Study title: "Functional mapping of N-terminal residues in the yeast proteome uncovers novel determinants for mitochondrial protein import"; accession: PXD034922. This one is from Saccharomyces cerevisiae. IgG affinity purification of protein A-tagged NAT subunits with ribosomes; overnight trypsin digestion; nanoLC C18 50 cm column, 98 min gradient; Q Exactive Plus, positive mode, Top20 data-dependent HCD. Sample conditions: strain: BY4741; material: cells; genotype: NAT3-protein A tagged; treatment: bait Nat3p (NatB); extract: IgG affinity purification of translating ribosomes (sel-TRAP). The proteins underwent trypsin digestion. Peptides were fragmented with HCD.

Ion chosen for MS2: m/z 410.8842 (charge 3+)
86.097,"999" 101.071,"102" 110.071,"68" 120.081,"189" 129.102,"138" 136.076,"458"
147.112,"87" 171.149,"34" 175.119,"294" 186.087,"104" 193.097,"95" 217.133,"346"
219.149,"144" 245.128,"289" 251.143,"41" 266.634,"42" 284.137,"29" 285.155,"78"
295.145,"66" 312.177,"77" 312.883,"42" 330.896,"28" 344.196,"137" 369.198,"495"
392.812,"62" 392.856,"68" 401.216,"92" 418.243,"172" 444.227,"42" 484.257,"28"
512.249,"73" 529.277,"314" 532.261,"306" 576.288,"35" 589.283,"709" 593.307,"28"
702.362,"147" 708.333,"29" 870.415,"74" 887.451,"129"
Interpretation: PFVGQLGYGHR
How sure: 99%
Mods: none
Precursor mass error: +0.2 ppm
Bond coverage: 9 of 10
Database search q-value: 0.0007
Organism: Saccharomyces cerevisiae
Peak assignments: imm. L/I (86.097), imm. Q (101.071), imm. H (110.071), imm. F (120.081), imm. Y (136.076), y1 (175.119), int. GQ (186.087), a2 (217.133), b2 (245.128), y4^2 (266.634), int. VGQ (285.155), y5^2 (295.145), y2 (312.177), b3 (344.196), y3 (369.198), b4 (401.216), y8^2 (444.227), b5-NH3 (512.249), b5 (529.277), y4 (532.261), y5 (589.283), y6 (702.362), y8-NH3 (870.415), y8 (887.451)